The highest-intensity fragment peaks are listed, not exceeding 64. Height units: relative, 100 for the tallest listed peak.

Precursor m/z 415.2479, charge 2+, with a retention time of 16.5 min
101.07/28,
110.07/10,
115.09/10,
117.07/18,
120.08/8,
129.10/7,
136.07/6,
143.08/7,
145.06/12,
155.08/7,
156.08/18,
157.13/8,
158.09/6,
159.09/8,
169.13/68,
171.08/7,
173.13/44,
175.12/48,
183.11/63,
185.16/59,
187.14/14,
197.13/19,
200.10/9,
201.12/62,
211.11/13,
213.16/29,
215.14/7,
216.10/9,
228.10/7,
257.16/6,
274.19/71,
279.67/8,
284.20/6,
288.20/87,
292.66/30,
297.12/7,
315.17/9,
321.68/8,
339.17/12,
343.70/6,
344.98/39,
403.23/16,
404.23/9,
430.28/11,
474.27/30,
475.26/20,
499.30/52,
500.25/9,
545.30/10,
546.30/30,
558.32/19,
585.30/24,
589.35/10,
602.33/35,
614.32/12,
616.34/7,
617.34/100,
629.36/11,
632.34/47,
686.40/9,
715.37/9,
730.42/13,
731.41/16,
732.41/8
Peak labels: 175.12 [y1+ +R], 404.23 [y4+ +TGA], 475.26 [y5+ +A], 546.30 [y6+ +A], 617.34 [y7+ +A], 730.42 [y8+ +L], 213.16 [b2+ +VL], 284.20 [b3+ +A], 158.09 [y1-NH3+], 185.16 [a2+], 315.17 [int. AAAT]
Top hit: VLAAATGAR 99%
Chemical formula: C35H64N12O11; Matched intensity: 23%; Backbone bonds with an ion: 6 of 8; Precursor neutral mass: 828.481 Da

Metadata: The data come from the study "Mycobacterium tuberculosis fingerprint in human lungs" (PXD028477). Species listed for the study: Homo sapiens and Mycobacterium tuberculosis H37Rv. Cleavage enzyme: trypsin. MS instrument: Q Exactive HF-X.